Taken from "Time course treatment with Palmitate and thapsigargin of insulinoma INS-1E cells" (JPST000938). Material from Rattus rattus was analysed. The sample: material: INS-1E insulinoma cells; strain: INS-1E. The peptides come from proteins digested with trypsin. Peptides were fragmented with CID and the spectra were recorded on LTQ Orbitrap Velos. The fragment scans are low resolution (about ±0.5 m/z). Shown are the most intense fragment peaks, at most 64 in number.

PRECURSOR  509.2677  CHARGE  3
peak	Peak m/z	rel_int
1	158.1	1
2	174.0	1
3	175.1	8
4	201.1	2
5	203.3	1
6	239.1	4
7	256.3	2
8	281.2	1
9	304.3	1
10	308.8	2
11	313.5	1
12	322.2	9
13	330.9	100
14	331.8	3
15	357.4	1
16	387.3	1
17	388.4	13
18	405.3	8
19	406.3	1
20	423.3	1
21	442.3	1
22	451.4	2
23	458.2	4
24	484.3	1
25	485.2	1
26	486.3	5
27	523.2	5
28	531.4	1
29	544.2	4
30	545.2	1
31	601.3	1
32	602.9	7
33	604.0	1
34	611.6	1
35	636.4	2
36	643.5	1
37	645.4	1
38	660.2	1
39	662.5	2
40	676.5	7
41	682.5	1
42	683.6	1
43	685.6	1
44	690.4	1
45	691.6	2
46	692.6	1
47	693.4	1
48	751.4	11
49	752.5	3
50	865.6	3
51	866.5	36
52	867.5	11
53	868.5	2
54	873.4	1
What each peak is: 175.1 (y1), 405.3 (y3), 330.9 (y5++), 388.4 (y6++), 523.2 (b1), 751.4 (b3), 866.5 (b4), 676.5 (b8++), 602.9 (b7-H2O++), 406.3 (y3 M+1), 752.5 (b3 M+1), 867.5 (b4 M+1)
Interpretation: [iTRAQ8plex]-W[Dioxidation]IDDVRTER
ID confidence: fairly high
PTMs: an iTRAQ 8-plex tag on the N-terminus and dioxidation on W1; Molecular formula: C58[13C]7H104N19[15N]O22; Matched intensity: 72%